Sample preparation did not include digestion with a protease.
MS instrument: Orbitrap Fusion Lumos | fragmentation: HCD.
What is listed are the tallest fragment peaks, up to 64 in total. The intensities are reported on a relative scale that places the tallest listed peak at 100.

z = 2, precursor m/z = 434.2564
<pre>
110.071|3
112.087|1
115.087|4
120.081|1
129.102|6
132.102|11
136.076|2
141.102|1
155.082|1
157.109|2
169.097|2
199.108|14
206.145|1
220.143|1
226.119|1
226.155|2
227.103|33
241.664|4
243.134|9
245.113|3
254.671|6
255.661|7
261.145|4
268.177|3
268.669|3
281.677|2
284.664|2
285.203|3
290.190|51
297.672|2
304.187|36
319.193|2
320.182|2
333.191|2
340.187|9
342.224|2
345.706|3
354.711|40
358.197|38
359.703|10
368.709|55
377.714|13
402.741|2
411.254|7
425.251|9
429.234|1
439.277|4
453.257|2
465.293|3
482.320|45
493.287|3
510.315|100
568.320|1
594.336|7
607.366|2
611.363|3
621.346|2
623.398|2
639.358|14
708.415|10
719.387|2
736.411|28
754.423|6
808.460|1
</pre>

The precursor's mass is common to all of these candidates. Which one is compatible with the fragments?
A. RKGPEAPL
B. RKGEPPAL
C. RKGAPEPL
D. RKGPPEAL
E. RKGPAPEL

E. Match counts for b and y ions: 12 for A, 8 for B, 10 for C, 10 for D and 14 for E.

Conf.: confident
Fragment assignments:
immonium R-NH3 112.087
y1 132.102
int PA-CO 141.102
int GP 155.082
int PA 169.097
int PE-CO 199.108
b4 2+ 220.143
int GPA 226.119
int PE 227.103
y2-H2O 243.134
b5 2+ 255.661
y2 261.145
b2-NH3 268.177
b2 285.203
b6 2+ 304.187
y3-H2O 340.187
b3 342.224
y3 358.197
b7-H2O 2+ 359.703
b7 2+ 368.709
p-H2O 2+ 425.251
y4 429.234
b4 439.277
a5 482.320
b5-NH3 493.287
b5 510.315
b6 607.366
a7 708.415
b7-NH3 719.387
b7 736.411